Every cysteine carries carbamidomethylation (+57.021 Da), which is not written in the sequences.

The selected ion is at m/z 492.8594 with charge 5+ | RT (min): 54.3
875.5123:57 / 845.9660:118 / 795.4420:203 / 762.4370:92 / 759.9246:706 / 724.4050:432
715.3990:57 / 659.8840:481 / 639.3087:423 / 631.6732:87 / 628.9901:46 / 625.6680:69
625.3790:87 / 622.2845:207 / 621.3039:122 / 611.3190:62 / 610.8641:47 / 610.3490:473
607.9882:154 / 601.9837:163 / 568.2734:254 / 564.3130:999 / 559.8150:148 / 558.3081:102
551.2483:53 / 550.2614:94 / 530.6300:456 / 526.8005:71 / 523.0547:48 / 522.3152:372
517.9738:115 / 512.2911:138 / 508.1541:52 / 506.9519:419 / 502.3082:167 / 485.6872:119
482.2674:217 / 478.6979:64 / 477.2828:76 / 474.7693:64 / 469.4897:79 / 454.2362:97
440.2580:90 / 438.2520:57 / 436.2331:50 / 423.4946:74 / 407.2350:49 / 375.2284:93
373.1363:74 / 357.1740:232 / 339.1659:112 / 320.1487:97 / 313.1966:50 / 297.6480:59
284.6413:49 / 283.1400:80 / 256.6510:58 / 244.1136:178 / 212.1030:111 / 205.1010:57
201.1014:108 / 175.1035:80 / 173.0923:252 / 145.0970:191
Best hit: QDLPNAMTAAEVTDKLHLHSIR [almost certain]
Modified residues: none
Elemental formula: C105H174N32O34S
Matched intensity: 72%
Backbone bonds with an ion: 13 of 21
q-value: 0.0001
Protein: ADP ribosylation factor ARF1 (ARF1, S8GTP2)
Position in protein: 499-520
Organism: Toxoplasma gondii
Order not shown by the fragments: Q1-L3, P4-N5, T13-D14, K15-L16, H19-R22
Fragment matches:
y4	512.2911
y4++	256.6510
y5	625.3790
y5++	313.1966
y6	762.4370
y8++	502.3082
y10++	610.3490
y10+++	407.2350
y11++	659.8840
y11+++	440.2580
y12++	724.4050
y13++	759.9246
y13+++	506.9519
y14++	795.4420
y14+++	530.6300
y15++	845.9660
y15+++	564.3130
y16+++	607.9882
y17+++	631.6732
b3	357.1740
b5	568.2734
b6	639.3087
y12-H2O++	715.3990
b3-H2O	339.1659
b5-H2O	550.2614
b5-NH3	551.2483
b6-H2O	621.3039
b6-NH3	622.2845
a6	611.3190
TA-CO internal	145.0970
TA internal	173.0923
PN internal	212.1030
PNA internal	283.1400

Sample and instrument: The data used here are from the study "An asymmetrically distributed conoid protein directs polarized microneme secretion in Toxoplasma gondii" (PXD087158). The sample material stems from Toxoplasma gondii ME49. The proteins were cleaved with trypsin.